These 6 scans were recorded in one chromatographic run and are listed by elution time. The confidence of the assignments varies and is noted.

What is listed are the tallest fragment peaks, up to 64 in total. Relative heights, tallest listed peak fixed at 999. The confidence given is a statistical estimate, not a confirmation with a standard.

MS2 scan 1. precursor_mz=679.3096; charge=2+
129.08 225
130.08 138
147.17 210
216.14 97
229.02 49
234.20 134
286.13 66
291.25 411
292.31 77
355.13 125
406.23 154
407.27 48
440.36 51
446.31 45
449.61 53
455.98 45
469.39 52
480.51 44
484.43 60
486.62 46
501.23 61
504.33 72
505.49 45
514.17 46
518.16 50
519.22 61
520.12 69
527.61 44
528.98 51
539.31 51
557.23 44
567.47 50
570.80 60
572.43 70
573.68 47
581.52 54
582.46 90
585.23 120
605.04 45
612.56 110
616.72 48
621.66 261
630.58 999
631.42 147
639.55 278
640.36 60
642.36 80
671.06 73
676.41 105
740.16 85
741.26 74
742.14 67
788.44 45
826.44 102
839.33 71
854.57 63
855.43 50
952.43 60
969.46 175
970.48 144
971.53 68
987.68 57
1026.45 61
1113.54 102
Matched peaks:
147.17: y1 +K
234.20: y2 +S
291.25: y3 +G
406.23: y4 +D
519.22: y5 +L
286.13: b2 +RE
839.33: b7
952.43: b8 +L
216.14: y2-18
501.23: y5-18
355.13: b3-98
585.23: b5-98
642.36: b6-98
854.57: b8-98
969.46: b9-98
1026.45: b10-98
1113.54: b11-98
129.08: a1 or y1-18
630.58: p-98^2
407.27: y4+i
Proposed peptide: RES[Phospho]TEGVLDGSK
Estimated probability: 0.70
Other possibilities: REST[Phospho]EGVLDGSK 0.25
Protein match: Cruciform DNA-recognizing protein 1 (CRP1, P38845) | Species: Saccharomyces cerevisiae

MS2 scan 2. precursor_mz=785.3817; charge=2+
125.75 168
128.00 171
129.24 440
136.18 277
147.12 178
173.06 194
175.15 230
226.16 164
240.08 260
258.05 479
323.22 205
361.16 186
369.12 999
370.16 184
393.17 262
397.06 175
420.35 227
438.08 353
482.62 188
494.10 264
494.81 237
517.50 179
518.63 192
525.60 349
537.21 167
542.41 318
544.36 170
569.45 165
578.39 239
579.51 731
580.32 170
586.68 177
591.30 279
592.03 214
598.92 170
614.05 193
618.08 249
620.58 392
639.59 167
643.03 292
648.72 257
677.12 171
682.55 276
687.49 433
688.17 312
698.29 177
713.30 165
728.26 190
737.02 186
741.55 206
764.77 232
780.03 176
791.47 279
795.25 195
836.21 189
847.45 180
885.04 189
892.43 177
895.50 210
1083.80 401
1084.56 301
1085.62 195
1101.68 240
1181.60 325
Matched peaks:
175.15: y1 +R
369.12: y3 +PP
579.51: y5 +PI
1084.56: y9
1181.60: y10 +P
591.30: y10^2
687.49: b7
1083.80: y10-98
542.41: y10-98^2
258.05: b3-18
361.16: a4
370.16: y3+i
580.32: y5+i
1085.62: y9+i
Proposed peptide: TSSIPNSHS[Phospho]PIPPR
Estimated probability: 0.98
Molecular formula: C64H105N20O24P | Calculated mass: 1568.7348 Da | Matched intensity: 32% | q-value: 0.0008 | Protein match: Protein SOK2 (SOK2, P53438) | Species: Saccharomyces cerevisiae

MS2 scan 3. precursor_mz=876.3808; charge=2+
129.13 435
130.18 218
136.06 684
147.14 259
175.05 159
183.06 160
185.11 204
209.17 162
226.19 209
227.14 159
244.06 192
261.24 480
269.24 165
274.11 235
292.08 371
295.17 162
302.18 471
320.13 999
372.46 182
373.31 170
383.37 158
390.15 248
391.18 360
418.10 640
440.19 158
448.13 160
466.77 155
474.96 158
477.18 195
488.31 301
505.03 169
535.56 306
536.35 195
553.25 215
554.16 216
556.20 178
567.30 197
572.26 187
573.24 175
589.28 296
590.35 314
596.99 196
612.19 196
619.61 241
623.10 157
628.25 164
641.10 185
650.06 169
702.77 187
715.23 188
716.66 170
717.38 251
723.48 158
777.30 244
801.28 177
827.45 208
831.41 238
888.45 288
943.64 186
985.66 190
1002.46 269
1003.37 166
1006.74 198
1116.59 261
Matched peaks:
147.14: y1 +K
261.24: y2 +N
488.31: y4 +NL
589.28: y5 +T
717.38: y7 +GA
831.41: y8 +N
888.45: y9 +G
1002.46: y10 +N
1116.59: y11 +N
418.10: b3 +SS[Phospho]Y
129.13: y1-18
572.26: y5-17
320.13: b3-98
391.18: b4-98
390.15: a3
827.45: p-98^2
136.06: immonium Y
1003.37: y10+i
Proposed peptide: SS[Phospho]YAFNNGNGATNLNK
Estimated probability: 0.60
Other possibilities: S[Phospho]SYAFNNGNGATNLNK 0.35
Protein match: Deadenylation-dependent mRNA-decapping factor PAT1 (PAT1, P25644) | Species: Saccharomyces cerevisiae

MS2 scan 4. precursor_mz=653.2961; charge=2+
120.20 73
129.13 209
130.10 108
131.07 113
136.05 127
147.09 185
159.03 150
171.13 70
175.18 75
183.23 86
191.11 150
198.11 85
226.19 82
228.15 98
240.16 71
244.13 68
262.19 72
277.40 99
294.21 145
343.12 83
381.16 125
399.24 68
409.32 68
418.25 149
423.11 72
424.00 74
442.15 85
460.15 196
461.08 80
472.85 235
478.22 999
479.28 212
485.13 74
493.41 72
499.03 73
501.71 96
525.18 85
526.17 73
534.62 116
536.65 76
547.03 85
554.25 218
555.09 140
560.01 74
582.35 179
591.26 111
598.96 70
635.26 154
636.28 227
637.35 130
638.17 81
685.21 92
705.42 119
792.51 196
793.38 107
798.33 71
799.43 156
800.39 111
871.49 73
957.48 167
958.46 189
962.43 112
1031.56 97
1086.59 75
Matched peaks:
147.09: y1 +K
294.21: y2 +F
381.16: y3 +S
478.22: y4 +P
591.26: y5 +L
705.42: y6 +N
792.51: y7 +S
159.03: b2 +AS
129.13: y1-18
962.43: y9-98
228.15: b3-18
131.07: a2
120.20: immonium F
479.28: y4+i
793.38: y7+i
Proposed peptide: ASSS[Phospho]TSNLPSFK
Estimated probability: 0.50
Other possibilities: ASS[Phospho]STSNLPSFK 0.30; ASSST[Phospho]SNLPSFK 0.15
Protein match: Fe-S cluster assembly protein DRE2 (DRE2, P36152) | Species: Saccharomyces cerevisiae

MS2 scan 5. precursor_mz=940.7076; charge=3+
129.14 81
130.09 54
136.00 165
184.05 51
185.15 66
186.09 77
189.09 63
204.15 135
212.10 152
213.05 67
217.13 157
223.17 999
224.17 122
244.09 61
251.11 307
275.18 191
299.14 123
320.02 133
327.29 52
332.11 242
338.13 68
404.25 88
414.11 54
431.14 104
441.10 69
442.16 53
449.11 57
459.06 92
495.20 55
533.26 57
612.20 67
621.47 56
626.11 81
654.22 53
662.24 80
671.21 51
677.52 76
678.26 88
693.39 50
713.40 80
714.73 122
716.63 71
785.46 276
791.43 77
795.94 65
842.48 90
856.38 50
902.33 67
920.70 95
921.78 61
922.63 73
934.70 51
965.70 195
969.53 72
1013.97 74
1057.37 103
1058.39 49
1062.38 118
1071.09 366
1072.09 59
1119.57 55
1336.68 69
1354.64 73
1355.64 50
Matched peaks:
204.15: y2 +GK
275.18: y3 +A
404.25: y4 +E
533.26: y5 +E
662.24: y6 +E
791.43: y7 +E
1057.37: y9 +HE
251.11: b2 +SY
338.13: b3 +S
129.14: y1-18
186.09: y2-18
621.47: y11-98^2
1354.64: y12-98
678.26: y12-98^2
713.40: y13-98^2
965.70: y18-98^2
1062.38: y19-18^2
449.11: b4-18
223.17: a2
785.46: y15-98^2 or y21^3
1071.09: y20-98^2 or b19-18^2
136.00: immonium Y
1058.39: y9+i
1355.64: y12-98+i
Proposed peptide: SYSEDPNSC[Carbamidomethyl]LGSALS[Phospho]DHEEEEEAGK
Estimated probability: 0.95
Molecular formula: C110H167N30O53PS | Calculated mass: 2819.0753 Da | Matched intensity: 54% | Protein match: J protein JJJ2 (JJJ2, P46997) | Species: Saccharomyces cerevisiae

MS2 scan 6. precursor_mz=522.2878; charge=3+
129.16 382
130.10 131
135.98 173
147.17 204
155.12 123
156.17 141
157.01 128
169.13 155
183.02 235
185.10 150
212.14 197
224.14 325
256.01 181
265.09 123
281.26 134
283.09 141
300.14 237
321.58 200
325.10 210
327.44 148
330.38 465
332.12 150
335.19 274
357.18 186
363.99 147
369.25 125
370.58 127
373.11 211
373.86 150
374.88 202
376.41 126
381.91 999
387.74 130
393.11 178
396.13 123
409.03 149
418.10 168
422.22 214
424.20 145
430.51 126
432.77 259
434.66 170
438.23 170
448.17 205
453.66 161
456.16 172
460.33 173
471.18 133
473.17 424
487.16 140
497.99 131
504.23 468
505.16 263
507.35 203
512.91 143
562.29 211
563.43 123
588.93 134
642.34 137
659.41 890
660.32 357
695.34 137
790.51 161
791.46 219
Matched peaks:
147.17: y1 +K
335.19: y3 +ST
448.17: y4 +L
562.29: y5 +N
330.38: y6^2 +P
430.51: y8^2 +SL
325.10: b3 +KPV
438.23: b4 +L
129.16: y1-18
453.66: b8^2 or b9-98^2
659.41: y6 or b12^2
Proposed peptide: KPVLTS[Phospho]SLPNLSTK
Estimated probability: 0.45
Other possibilities: KPVLT[Phospho]SSLPNLSTK 0.30; KPVLTSS[Phospho]LPNLSTK 0.20
Protein match: GTPase-activating protein BEM3 (BEM3, P32873) | Species: Saccharomyces cerevisiae

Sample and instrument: The sample analysed here came from Saccharomyces cerevisiae. Cleavage enzyme: trypsin. Instrument = Orbitrap Fusion Lumos. Fragments were measured at unit resolution, so match them within 0.5 m/z.